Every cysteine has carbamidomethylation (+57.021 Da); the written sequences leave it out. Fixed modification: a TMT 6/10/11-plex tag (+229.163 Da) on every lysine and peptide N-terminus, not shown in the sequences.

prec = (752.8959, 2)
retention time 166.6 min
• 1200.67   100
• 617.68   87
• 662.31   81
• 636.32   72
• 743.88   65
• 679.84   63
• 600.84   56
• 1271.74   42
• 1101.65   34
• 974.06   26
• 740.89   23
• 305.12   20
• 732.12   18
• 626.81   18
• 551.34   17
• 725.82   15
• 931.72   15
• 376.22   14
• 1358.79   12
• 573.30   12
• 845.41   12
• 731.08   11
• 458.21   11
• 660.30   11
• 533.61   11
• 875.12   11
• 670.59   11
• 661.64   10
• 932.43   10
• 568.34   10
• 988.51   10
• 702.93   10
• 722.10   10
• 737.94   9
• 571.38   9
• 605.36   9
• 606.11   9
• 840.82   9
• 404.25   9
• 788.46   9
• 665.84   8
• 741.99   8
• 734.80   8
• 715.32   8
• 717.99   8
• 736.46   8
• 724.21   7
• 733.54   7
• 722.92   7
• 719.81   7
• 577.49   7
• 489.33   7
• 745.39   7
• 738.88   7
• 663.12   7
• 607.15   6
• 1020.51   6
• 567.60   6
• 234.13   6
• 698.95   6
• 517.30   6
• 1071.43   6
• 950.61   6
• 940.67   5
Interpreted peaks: y2 = 234.13, y3 = 305.12, y4 = 404.25, y5 = 517.30, y6-NH3 = 571.38, b3 = 573.30, b4 = 660.30, precursor-H2O(2+) = 743.88, y8 = 845.41, y9 = 932.43, b7 = 988.51, b8 = 1101.65, b9 = 1200.67, b10 = 1271.74, b11 = 1358.79
Best match: LTESPCALVASQ
Conf.: near certain, 99%
Modifications: only the fixed ones; Monoisotopic mass: 1503.7806 Da; Explained intensity: 31%; Bonds covered: 7 of 11; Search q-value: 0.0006; Protein: Endoplasmin (Hsp90b1, Q66HD0); Position in protein: 640-651; Protein's organism: Rattus norvegicus; Measured neutral mass: 1503.777 Da; Cleavage: one end was not made by the enzyme; Order not shown by the fragments: L1-E3, P5-A7

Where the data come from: The sample derives from Rattus norvegicus. enzyme=trypsin. MS2 spectra: CID, acquired on Orbitrap Fusion Lumos. Low-resolution MS/MS; allow 0.5 m/z on fragment masses.